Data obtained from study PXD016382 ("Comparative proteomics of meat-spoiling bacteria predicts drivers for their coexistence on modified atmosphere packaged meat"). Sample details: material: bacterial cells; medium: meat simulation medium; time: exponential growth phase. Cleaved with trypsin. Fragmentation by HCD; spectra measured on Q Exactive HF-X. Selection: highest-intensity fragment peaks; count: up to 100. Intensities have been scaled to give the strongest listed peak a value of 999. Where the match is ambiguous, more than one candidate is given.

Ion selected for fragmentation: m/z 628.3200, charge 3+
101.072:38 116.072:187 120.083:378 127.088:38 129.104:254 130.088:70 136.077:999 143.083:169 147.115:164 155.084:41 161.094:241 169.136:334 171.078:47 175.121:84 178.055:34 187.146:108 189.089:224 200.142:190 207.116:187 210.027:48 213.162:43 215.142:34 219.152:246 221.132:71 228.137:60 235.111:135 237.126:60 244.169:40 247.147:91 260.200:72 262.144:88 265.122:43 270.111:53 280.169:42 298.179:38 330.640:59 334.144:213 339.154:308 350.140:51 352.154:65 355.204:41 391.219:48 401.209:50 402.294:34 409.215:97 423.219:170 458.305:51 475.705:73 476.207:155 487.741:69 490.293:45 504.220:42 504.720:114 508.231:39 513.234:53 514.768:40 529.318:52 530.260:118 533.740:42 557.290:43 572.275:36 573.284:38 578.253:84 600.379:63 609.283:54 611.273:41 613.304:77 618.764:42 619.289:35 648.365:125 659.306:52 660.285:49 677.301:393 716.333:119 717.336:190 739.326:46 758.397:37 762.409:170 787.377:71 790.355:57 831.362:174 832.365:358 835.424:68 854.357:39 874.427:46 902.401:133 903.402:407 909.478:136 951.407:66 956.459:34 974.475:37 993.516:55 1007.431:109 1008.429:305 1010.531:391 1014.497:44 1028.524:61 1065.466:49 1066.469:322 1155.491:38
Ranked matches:
#1 KASENM[+15.9949]PVTFNGTTELK | 99%
Modified residues: oxidation on M6
Chemical formula: C80H131N21O29S
Calculated mass: 1881.9142 Da
Matched intensity: 28%
Cleavages seen: 10 of 16
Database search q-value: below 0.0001
Neutral mass: 1881.938 Da
Order not fixed by the main ion series: K1-A2, S3-N5, P7-V8, G12-T13, T14-E15
Assignments: 120.083 [Imm-F] | 129.104 [y1-18] | 130.088 [y1-17] | 147.115 [y1] | 200.142 [b2] | 260.200 [y2] | 280.169 [internal PVT-18] | 298.179 [internal PVT] | 330.640 [b6-17^2+] | 339.154 [b6^2+] | 487.741 [b9^2+] | 490.293 [y4] | 513.234 [b5-17] | 530.260 [b5] | 613.304 [b6-64] | 648.365 [y6] | 677.301 [b6] | 762.409 [y7] | 909.478 [y8] | 956.459 [b9-18] | 974.475 [b9] | 1010.531 [y9]
Likely also present: STYADGSYFDK [z=2] - 189.089 [b2] | 262.144 [y2] | 352.154 [b3] | 409.215 [y3] | 572.275 [y4] | 716.333 [y6] | 831.362 [y7] | 902.401 [y8] | 1065.466 [y9]